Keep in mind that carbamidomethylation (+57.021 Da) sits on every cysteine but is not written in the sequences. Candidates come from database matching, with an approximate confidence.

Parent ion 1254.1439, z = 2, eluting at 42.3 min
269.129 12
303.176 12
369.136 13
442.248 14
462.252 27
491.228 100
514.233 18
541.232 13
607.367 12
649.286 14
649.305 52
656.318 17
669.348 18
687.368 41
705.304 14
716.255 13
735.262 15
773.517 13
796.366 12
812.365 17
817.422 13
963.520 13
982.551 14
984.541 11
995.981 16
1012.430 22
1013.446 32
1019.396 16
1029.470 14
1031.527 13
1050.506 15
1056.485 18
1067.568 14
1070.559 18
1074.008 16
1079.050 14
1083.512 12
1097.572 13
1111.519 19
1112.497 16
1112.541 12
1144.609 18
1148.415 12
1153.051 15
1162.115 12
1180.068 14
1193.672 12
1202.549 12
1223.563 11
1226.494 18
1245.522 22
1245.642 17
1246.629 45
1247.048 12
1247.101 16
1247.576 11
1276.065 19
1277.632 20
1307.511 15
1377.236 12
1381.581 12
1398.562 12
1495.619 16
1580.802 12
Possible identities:
* QEGLMISASLLSEGYLQPAGDLSK (about even)
Peak assignments: 462.252 y4, 669.348 y7-18, 687.368 y7, 1031.527 y20-18^2, 1245.642 precursor-17^2, 1277.632 y12

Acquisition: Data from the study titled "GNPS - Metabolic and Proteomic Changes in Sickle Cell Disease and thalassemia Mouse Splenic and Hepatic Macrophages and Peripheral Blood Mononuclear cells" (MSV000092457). Sample organism: Mus musculus. Recorded for this sample: material: spleen macrophages; health: beta-thalassemia; genotype: Hbbth3/+ (heterozygous beta1/beta2 globin deletion). The peptides result from digestion with trypsin. Instrument for these spectra: timsTOF Pro 2.